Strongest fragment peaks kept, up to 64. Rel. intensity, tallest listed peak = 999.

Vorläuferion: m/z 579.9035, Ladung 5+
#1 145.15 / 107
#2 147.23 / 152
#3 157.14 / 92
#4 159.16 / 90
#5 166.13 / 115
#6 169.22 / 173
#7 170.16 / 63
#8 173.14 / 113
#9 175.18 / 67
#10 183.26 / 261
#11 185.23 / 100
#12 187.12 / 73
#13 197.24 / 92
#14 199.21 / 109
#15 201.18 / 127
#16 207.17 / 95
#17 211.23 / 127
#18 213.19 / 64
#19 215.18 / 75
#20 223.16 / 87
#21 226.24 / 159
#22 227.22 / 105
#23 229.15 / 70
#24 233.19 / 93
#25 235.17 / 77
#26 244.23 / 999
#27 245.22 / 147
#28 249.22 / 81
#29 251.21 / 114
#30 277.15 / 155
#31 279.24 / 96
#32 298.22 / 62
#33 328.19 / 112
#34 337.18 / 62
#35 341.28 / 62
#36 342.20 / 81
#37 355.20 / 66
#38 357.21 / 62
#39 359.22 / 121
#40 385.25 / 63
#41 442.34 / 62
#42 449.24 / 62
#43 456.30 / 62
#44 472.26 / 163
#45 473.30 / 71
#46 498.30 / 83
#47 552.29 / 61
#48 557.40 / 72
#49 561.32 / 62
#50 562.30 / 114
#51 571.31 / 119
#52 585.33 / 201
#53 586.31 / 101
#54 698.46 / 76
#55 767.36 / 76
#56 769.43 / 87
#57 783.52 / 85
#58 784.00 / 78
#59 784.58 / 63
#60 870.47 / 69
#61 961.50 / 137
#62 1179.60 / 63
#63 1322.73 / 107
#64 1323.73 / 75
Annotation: y1 +K at 147.23, y2 +P at 244.23, y5 +PDD at 571.31, y14 2+ at 783.52, b4 at 472.26, b5 +L at 585.33, b6 +I at 698.46, b8 +TA at 870.47, y4-H2O at 456.30, a5 at 557.40, y2-H2O or b2-H2O at 226.24, b3-NH3 or y3-NH3 at 342.20, y3 or b3 at 359.22, imm(W) at 159.16, b4 iso1 at 473.30, b5 iso1 at 586.31
Best match: DKDILITAYSPLGSPDRPWAKPDDPK (fairly high)
Modified residues: none | Formula: C131H203N33O41 | Error: -0.1 ppm | Intensity explained: 37% | Cleavages seen: 8 of 25 | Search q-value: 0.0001 | Protein match: Aldose reductase (551968, A0A7M7RB96) | Position in protein: 204-229 | Taxon: Apis mellifera | Precursor neutral mass: 2894.481 Da | Order not fixed by the main ion series: D1-I4, T7-A8, Y9-L12, G13-K21, P22-D24

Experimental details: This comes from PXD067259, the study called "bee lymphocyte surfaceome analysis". Species: Apis mellifera. Conditions of this sample: material: hemocytes; extract: cell-surface tryptic shaving peptides. Proteins were proteolysed with trypsin. Spectra from Orbitrap Exploris 240, fragmentation method HCD. The fragment scans are low resolution (about ±0.5 m/z).